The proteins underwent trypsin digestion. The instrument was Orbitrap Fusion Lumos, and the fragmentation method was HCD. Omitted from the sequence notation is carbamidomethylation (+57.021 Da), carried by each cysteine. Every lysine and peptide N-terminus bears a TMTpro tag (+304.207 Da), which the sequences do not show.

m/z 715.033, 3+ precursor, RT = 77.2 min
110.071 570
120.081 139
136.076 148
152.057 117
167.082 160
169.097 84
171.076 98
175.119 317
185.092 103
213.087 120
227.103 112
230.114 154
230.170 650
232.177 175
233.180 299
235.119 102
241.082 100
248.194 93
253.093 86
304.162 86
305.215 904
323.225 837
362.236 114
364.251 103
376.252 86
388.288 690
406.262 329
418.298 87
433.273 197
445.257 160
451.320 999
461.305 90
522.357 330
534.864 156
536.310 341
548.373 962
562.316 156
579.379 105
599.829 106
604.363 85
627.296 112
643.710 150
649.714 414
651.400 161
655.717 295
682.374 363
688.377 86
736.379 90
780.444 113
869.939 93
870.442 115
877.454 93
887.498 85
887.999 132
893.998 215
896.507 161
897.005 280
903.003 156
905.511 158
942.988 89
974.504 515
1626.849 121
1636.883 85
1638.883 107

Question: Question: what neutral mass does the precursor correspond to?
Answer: The neutral mass is 2142.077 Da, from (m/z − 1.00728) × 3.

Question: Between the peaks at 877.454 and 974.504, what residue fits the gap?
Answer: Observed difference: 97.050. Matching residue: proline (P). Residue mass: 97.053.

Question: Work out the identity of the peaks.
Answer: 175.12 = y1, 304.16 = y2, 877.45 = y7, 974.50 = y8, 362.24 = b1, 604.36 = b3, 445.26 = b5++, 536.31 = b7-H3PO4++, 682.37 = precursor-H3PO4+++, 110.07 = imm(H), 305.22 = tag ion

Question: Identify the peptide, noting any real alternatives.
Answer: GLEERLS[+79.9663]PPLPHEER - 0.99

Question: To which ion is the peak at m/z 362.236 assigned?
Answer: m/z 362.236 = b1; the first residue (G), charge 1+.

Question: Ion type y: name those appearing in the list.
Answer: y1, y2, y7 and y8.

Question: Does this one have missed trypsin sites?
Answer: Missed cleavages: 1; C-terminal to R5.

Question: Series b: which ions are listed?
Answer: b1, b3 and b5.